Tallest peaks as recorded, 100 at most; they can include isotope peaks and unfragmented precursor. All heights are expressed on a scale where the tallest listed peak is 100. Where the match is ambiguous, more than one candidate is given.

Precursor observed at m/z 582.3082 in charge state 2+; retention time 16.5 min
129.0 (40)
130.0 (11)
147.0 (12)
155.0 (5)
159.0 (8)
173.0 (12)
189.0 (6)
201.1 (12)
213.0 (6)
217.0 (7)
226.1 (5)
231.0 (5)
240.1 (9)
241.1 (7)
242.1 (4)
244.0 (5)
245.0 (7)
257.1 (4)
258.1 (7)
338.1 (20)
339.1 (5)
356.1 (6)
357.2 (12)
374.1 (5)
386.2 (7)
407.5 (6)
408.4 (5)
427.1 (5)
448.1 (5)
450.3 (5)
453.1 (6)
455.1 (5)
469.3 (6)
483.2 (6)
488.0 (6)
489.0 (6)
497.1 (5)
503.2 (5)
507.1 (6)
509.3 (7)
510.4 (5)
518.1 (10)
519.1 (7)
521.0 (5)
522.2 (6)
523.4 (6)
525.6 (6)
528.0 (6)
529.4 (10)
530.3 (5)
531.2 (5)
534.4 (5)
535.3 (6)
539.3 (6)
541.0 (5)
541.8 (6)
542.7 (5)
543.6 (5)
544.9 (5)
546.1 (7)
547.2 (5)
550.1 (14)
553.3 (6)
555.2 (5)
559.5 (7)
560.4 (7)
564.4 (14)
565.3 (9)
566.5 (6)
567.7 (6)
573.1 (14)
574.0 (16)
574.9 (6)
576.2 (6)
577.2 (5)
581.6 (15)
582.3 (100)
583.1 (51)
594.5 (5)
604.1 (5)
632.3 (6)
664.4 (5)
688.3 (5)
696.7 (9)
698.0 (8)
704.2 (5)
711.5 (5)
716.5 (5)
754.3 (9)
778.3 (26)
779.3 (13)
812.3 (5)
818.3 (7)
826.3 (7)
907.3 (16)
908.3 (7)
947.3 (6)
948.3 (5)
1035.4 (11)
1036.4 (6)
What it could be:
1. KKEPIDDYR (95%)
Modified residues: none | Precursor mass error: +3.1 ppm | Explained intensity: 19% | Backbone bonds with an ion: 6 of 8 | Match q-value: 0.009 | Measured neutral mass: 1162.602 Da | Order not shown by the fragments: I5-D6, Y8-R9
Fragment assignments:
mz,ion
778.3,y6
338.1,y2
574.0,precursor-17^2
907.3,y7
573.1,precursor-18^2
779.3,y6+i
1035.4,y8
240.1,b2-17
386.2,b3
908.3,y7+i
826.3,b7
453.1,y3
1036.4,y8+i
483.2,b4
257.1,b2

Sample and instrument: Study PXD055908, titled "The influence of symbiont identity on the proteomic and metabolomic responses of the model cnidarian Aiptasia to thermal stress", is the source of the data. Material from Exaiptasia diaphana was analysed. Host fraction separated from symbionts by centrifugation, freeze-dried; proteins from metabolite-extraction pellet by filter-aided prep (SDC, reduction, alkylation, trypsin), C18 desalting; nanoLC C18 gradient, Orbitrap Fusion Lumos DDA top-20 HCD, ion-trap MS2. Sample details: material: host tissue fraction (symbionts removed). The proteins had been digested by trypsin. Instrument: Orbitrap Fusion Lumos (fragmentation by HCD). Fragments were measured at unit resolution, so match them within 0.5 m/z.